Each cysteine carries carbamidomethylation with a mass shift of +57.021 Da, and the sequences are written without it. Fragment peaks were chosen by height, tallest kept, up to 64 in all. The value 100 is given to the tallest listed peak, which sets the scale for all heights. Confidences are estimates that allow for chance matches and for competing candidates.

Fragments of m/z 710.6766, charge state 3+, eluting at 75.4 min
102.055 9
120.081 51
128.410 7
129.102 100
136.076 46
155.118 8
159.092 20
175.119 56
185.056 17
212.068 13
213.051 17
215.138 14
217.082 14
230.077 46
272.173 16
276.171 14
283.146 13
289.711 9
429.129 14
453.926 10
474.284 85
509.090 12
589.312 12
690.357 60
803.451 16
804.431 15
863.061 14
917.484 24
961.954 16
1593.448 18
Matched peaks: immonium E = 102.055; immonium F = 120.081; immonium Y = 136.076; immonium W = 159.092; y1 = 175.119; b2-H2O = 212.068; b2-NH3 = 213.051; int. IT = 215.138; int. SE = 217.082; b2 = 230.077; int. FK = 276.171; b4-NH3 = 429.129; y3 = 474.284; y4 = 589.312; y5 = 690.357; y6 = 803.451; y7 = 917.484
Possible identities:
- DNSEYFKTDLNITDWLR [0.90]
Bond coverage: 7 of 16
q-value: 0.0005
Measured neutral mass: 2129.008 Da

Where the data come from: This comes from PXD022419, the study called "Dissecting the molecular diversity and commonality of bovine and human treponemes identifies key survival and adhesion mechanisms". The proteins were cleaved with trypsin. The instrument was Q Exactive.